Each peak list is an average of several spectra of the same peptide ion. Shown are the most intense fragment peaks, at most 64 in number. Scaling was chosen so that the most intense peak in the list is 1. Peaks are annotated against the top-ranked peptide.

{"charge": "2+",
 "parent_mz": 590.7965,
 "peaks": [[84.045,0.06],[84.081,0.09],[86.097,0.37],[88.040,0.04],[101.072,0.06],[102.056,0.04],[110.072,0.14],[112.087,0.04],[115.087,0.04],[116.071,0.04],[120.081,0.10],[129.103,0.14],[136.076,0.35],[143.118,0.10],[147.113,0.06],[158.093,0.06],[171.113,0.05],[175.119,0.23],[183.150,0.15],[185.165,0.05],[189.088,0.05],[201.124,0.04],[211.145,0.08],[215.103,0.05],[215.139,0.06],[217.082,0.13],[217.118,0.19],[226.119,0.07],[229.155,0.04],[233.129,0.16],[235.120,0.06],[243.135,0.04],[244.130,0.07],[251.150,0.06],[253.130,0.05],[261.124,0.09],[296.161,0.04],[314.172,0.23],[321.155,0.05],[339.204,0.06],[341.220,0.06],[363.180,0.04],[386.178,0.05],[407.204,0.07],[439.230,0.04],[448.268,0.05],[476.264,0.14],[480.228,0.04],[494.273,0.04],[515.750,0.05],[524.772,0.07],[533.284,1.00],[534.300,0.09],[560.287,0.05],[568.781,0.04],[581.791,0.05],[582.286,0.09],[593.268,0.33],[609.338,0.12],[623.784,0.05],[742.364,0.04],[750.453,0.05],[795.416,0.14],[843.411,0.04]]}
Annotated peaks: {"imm(L/I)": 86.097, "a1": 88.040, "imm(R-NH3)": 112.087, "imm(Y)": 136.076, "int. GL-CO": 143.118, "y1-NH3": 158.093, "int. GL": 171.113, "y1": 175.119, "int. LT": 215.139, "y2-NH3": 321.155, "b3": 386.178, "y3": 439.230, "y7 2+": 476.264, "y8-NH3 2+": 524.772, "y8 2+": 533.284, "y4-H2O": 534.300, "parent-H2O 2+": 581.791, "parent-NH3 2+": 582.286, "y5": 609.338, "b6": 742.364, "y6": 795.416, "b7": 843.411}
Peptide: DNRWGLTYR 99%
Cleavages seen: 7 of 8
Residues the ladder does not order: G5-L6

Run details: Biological source: Escherichia coli. Fragmentation method: HCD.